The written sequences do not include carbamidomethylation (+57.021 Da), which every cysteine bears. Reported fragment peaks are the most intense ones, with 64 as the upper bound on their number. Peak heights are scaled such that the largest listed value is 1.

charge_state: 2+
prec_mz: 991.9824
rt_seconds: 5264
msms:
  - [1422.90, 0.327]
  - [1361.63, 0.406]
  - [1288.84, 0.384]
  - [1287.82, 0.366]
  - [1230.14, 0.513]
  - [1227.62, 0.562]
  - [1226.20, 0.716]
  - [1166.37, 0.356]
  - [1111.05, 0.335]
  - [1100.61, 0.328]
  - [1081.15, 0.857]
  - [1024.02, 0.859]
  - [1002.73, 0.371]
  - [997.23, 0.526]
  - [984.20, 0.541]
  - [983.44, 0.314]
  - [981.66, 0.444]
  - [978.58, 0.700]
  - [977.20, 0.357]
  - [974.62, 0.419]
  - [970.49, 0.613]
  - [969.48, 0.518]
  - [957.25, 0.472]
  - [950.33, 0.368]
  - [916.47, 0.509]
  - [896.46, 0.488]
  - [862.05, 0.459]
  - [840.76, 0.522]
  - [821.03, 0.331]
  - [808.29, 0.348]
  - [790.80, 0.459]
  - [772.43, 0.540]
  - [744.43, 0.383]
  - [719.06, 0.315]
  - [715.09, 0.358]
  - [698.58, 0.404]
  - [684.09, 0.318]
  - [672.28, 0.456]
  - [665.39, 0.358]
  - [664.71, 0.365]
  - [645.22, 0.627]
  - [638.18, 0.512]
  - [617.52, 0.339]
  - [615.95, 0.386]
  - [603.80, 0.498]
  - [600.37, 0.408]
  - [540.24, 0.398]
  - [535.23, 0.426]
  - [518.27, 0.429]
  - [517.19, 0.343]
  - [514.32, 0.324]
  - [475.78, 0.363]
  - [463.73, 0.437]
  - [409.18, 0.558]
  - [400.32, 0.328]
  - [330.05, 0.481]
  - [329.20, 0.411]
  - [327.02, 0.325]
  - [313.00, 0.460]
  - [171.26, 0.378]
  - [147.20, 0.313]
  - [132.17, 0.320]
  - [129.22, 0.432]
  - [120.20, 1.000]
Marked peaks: y1 147.20 | y4 535.23 | y8 978.58 | y12 1422.90 | b6-H2O 672.28 | F immonium 120.20
Sequence: GKFDLEDLSMQLAQMEK, probability 90%
Mods: none
Elemental formula: C85H139N21O29S2
Monoisotopic mass: 1981.9489 Da
Precursor error: +0.7 ppm
Bonds covered: 4 of 16
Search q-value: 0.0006
Source protein: Signal recognition particle protein (ffh, A0AAX3WKD7)
Species: Methylorubrum extorquens

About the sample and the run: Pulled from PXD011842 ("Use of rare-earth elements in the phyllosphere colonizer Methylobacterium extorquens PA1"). The sample derives from Methylorubrum extorquens PA1. Sample details: strain: PA1; material: bacterial cells. Peptides were produced with trypsin as the protease. Peptides were fragmented with HCD and the spectra were recorded on Orbitrap Fusion. Expect fragment mass errors of up to 0.5 m/z.